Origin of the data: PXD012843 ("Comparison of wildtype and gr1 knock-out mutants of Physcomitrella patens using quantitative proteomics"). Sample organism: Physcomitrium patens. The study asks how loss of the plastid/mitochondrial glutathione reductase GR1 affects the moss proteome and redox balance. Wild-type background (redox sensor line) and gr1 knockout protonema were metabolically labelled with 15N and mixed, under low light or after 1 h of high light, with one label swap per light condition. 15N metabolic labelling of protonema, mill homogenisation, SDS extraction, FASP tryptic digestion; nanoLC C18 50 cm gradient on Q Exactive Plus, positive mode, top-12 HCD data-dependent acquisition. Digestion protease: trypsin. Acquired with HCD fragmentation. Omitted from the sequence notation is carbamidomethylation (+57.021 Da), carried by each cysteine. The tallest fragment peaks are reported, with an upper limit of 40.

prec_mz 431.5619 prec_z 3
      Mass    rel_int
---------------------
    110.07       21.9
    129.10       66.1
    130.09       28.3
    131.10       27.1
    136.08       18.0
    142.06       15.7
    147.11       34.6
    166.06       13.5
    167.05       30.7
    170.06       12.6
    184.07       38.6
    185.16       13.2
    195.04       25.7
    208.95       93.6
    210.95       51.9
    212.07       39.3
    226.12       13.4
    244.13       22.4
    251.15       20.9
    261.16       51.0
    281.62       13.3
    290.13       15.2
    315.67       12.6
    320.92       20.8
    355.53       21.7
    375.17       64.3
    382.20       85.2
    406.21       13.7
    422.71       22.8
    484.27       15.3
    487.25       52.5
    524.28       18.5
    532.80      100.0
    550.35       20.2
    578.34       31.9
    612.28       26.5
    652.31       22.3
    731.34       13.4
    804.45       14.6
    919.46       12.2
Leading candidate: NNPNRPIPENK - secure, 99%
Mods: none
Molecular formula: C54H89N19O18
Calculated monoisotopic mass: 1291.6633 Da
Share of listed intensity explained: 40%
Backbone bonds with an ion: 5 of 10
Protein: ABC transporter domain-containing protein (LOC112291235, A9T1J1)
Position in protein: 127-137
Organism: Physcomitrium patens
Observed mass: 1291.664 Da
Residues the ladder does not order: N4-I7, P8-E9
Assigned peaks: {"129.10": "y1-H2O", "130.09": "y1-NH3", "147.11": "y1", "212.07": "b2-NH3", "244.13": "y4²⁺", "261.16": "y2", "290.13": "b5-NH3²⁺", "355.53": "y9³⁺", "484.27": "y8²⁺", "487.25": "y4", "524.28": "y9-NH3²⁺", "532.80": "y9²⁺", "578.34": "internal-PNRPI"}